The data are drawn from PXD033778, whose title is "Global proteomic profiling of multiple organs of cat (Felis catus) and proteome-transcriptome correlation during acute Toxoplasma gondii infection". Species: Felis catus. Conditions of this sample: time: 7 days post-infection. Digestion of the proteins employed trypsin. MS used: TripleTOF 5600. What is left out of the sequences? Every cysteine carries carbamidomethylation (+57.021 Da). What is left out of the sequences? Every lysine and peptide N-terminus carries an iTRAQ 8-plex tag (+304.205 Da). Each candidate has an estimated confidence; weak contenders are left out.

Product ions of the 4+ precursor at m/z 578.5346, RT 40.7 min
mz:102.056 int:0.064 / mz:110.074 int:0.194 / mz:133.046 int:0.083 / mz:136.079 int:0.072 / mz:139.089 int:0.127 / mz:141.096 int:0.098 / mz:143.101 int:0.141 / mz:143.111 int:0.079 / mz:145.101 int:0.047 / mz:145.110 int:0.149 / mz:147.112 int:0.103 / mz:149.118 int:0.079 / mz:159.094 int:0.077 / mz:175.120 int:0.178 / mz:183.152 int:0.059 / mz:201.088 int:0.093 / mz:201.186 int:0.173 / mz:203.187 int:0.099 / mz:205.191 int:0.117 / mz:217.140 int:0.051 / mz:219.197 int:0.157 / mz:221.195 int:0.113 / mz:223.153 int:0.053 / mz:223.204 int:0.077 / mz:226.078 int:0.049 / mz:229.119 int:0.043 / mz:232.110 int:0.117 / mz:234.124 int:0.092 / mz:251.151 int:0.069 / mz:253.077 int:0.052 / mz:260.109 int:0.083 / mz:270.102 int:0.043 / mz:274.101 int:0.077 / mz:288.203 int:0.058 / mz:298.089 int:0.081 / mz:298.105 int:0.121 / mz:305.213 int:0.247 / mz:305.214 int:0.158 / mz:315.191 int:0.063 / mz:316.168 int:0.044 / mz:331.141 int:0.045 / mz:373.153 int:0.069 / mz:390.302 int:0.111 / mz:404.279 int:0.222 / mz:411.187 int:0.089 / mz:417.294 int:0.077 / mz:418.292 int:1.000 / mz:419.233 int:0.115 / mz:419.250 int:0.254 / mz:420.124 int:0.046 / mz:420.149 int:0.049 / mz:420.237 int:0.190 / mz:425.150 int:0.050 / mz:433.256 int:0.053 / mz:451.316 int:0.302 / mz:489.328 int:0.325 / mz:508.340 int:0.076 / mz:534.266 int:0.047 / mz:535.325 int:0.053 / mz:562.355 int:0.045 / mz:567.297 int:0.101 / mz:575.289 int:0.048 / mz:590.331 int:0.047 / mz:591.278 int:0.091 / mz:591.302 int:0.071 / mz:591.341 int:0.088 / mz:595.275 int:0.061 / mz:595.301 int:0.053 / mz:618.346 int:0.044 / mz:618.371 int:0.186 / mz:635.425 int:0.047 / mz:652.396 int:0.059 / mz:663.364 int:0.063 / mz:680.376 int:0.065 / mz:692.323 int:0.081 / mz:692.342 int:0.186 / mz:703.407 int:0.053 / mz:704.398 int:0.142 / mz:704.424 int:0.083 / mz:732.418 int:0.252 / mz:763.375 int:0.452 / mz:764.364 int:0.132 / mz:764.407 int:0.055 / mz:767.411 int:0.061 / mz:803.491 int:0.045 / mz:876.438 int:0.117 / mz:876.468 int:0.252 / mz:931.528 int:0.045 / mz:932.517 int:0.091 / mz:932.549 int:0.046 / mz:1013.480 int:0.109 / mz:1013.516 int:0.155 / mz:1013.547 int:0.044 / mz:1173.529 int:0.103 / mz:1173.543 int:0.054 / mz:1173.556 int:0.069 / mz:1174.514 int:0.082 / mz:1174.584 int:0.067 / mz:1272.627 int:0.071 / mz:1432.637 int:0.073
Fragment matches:
| m/z | ion |
|---|---|
| 175.12 | y1 +R |
| 288.20 | y2 +L |
| 419.25 | y3 +M |
| 534.27 | y4 +D |
| 591.30 | y5 +G |
| 692.34 | y6 +T |
| 763.38 | y7 +A |
| 876.47 | y8 +L |
| 1013.52 | y9 +H |
| 1173.56 | y10 +C |
| 1272.63 | y11 +V |
| 1432.64 | y12 +C |
| 418.29 | b1 +L |
| 489.33 | b2 +A |
| 618.37 | b3 +E |
| 732.42 | b4 +N |
| 390.30 | a1 |
| 704.42 | a4 |
| 274.10 | int. TGD |
| 102.06 | imm. E |
| 110.07 | imm. H |
| 305.21 | intact tag |
ID: LAENFCVCHLATGDMLR (prob. 99%)
Chemical formula: C91[13C]7H159N28[15N]O29S3; Intensity explained: 40%; Bond coverage: 16 of 16; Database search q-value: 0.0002; Organism: Felis catus